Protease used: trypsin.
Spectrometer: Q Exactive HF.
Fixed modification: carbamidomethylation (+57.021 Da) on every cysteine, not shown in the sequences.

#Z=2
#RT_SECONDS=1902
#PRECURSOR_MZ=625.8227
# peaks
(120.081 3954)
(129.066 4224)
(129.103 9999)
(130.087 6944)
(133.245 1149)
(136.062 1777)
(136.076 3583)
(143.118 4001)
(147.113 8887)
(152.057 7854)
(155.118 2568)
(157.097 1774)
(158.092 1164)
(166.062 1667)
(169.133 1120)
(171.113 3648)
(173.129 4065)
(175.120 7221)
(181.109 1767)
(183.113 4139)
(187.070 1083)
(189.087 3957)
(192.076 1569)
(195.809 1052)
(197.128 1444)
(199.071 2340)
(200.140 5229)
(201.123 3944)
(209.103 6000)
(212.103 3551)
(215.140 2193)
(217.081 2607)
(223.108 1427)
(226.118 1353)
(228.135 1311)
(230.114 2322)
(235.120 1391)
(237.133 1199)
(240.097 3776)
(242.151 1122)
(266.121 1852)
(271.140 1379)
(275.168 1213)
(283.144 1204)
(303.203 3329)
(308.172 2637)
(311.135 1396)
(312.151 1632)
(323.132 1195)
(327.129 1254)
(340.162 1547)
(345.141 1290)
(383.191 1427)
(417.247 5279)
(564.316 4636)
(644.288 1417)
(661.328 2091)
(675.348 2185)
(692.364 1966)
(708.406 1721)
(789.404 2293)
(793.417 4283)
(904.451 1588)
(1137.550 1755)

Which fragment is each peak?
120.081 F immonium, 129.103 y1-H2O, 130.087 y1-NH3, 147.113 y1, 173.129 a2, 183.113 b2-H2O, 201.123 b2, 271.140 int NGV, 303.203 y3, 312.151 b3-H2O, 327.129 int SEQ-H2O, 345.141 int SEQ, 417.247 y4, 564.316 y5, 675.348 y6-NH3, 692.364 y6, 793.417 y7, 904.451 y8-NH3, 1137.550 y10

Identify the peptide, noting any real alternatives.
ISEQTQFNGVK
Confidence: confident, 99%

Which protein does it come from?
Flagellin 1 (fliC1, P42272, Proteus mirabilis), residues 126 to 136 (other genes whose proteins hold it: 1).

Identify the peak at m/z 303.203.
The ion at m/z 303.203 is y3, corresponding to the last 3 residues (GVK), charge 1+.